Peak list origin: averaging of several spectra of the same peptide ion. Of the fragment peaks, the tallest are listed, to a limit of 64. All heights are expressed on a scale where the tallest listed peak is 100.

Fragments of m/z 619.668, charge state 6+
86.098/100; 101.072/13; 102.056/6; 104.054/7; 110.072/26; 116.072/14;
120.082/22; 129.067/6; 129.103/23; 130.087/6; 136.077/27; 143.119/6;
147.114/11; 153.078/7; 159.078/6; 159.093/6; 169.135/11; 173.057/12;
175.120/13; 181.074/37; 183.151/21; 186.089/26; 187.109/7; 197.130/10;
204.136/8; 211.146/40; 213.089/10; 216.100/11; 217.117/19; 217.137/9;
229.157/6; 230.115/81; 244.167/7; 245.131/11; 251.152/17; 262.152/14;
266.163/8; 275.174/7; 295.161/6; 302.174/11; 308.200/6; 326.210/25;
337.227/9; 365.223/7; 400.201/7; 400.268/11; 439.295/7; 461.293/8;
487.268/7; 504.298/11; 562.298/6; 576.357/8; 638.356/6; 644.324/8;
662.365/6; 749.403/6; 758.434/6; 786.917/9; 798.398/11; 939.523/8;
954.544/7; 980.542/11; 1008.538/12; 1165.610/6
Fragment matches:
147.11	y1 +K
204.14	y2 +G
275.17	y3 +A
244.17	y5(2+) +VI
216.10	b2 +TN
662.37	b6
1165.61	b11
129.10	y1-H2O
130.09	y1-NH3
187.11	y2-NH3
86.10	L/I immonium
101.07	Q immonium
102.06	E immonium
104.05	M immonium
110.07	H immonium
120.08	F immonium
Matches:
#1 TNVPHIFAIGDIVGQPMLAHKGVHEGHVAAEVIAGK, 0.60

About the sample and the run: The sample under study is from Escherichia coli. The data were collected using HCD fragmentation.